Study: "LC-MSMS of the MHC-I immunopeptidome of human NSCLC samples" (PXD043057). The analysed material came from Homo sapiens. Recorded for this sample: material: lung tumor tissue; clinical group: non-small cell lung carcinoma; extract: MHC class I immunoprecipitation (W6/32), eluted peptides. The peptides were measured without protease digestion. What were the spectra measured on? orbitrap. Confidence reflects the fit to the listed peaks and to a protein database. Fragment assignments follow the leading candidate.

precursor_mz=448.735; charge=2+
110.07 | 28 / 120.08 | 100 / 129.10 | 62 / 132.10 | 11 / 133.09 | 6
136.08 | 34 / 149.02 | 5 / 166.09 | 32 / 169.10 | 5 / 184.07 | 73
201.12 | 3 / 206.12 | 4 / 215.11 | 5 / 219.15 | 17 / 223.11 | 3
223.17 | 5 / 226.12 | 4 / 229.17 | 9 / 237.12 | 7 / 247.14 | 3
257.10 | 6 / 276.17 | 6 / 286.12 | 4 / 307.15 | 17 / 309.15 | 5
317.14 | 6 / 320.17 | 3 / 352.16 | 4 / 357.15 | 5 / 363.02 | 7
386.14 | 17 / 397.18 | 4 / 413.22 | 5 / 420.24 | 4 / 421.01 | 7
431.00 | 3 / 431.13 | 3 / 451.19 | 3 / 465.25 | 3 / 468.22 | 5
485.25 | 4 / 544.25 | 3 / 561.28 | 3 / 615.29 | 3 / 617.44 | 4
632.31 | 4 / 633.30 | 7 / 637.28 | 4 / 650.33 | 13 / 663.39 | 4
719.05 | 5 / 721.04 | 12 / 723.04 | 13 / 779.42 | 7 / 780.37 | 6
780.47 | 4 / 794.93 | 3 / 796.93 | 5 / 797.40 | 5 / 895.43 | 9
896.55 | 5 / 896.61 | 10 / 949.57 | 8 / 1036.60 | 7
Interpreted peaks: 120.08 immonium F | 166.09 y1+ | 219.15 a2+ | 237.12 y2+ | 247.14 b2+ | 286.12 NGN internal | 357.15 NGNA internal | 633.30 y6-NH3+ | 650.33 y6+ | 780.37 y7-NH3+ | 797.40 y7+
Match: VFKNGNAF
How sure: 98%
Modified residues: none
Molecular formula: C42H61N11O11
Calculated mass: 895.4552 Da
Matched intensity: 29%
Backbone bonds with an ion: 4 of 7
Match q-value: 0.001
From protein: Pogo transposable element with ZNF domain (POGZ, Q7Z3K3)
Residues: 627-634
Precursor neutral mass: 895.455 Da